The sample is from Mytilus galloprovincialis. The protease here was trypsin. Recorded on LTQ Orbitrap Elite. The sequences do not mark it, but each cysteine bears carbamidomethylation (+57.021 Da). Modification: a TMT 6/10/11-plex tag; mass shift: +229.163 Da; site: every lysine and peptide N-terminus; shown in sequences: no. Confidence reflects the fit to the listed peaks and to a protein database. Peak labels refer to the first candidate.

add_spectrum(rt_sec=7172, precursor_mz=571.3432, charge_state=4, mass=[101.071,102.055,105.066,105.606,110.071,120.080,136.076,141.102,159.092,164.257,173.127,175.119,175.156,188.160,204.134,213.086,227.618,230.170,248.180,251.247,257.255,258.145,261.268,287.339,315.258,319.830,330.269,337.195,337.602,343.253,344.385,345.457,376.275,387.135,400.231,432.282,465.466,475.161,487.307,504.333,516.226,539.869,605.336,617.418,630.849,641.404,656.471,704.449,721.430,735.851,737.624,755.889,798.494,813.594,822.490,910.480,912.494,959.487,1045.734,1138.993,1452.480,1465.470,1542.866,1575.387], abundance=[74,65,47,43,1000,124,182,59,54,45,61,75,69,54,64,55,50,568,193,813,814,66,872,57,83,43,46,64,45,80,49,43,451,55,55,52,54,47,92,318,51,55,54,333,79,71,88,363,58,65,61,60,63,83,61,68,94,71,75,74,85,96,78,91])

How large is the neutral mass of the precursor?
In daltons, 2281.344, from (m/z − 1.00728) × 4.

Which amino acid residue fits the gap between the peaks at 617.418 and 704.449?
The observed gap, 87.031, agrees with the residue mass of serine (S), 87.032.

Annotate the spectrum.
y(1)+ = 376.28, y(2)+ = 504.33, y(3)+ = 617.42, y(4)+ = 704.45, b(1)+ = 343.25, b(3)+ = 813.59, b(8)++ = 721.43, y(2)-NH3+ = 487.31, a(1)+ = 315.26, internal PCE = 387.14, imm Q = 101.07, imm E = 102.06, imm H = 110.07, intact tag = 230.17

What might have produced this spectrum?
#1 LLKPCEIEHSLQK, 0.99

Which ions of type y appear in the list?
y1, y2, y3 and y4.

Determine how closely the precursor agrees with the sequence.
Compared with the calculated m/z (571.3432), the error amounts to 0.0 ppm.

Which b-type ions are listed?
b1, b3 and b8.

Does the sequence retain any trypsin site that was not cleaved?
No missed sites.